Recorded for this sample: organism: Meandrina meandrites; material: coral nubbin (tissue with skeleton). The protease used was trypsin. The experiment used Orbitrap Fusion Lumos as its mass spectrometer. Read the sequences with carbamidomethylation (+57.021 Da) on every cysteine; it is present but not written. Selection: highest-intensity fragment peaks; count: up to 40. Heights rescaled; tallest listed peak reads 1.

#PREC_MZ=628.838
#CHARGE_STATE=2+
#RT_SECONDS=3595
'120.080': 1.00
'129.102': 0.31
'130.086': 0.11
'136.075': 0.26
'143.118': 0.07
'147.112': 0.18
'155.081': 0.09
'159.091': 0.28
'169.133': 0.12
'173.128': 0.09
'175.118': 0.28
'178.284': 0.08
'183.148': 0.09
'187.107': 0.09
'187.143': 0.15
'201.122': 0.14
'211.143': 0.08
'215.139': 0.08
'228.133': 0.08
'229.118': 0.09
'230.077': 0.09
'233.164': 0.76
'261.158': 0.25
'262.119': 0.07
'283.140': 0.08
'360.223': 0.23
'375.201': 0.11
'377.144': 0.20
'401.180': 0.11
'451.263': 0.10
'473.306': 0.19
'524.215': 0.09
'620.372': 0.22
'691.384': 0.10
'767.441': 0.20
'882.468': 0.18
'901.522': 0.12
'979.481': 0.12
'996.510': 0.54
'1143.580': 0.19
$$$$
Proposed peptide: LFNDFFLNVK
Reliability: high
Bonds covered: 8 of 9; Residues the ladder does not order: N8-V9
Peaks accounted for: 147.112 [y1], 360.223 [y3], 473.306 [y4], 620.372 [y5], 767.441 [y6], 882.468 [y7], 996.510 [y8], 1143.580 [y9], 261.158 [b2], 375.201 [b3], 129.102 [y1-H2O], 130.086 [y1-NH3], 979.481 [y8-NH3], 233.164 [a2], 228.133 [internal LN], 230.077 [internal ND], 262.119 [internal FN], 377.144 [internal FND], 524.215 [internal FNDF], 120.080 [F immonium]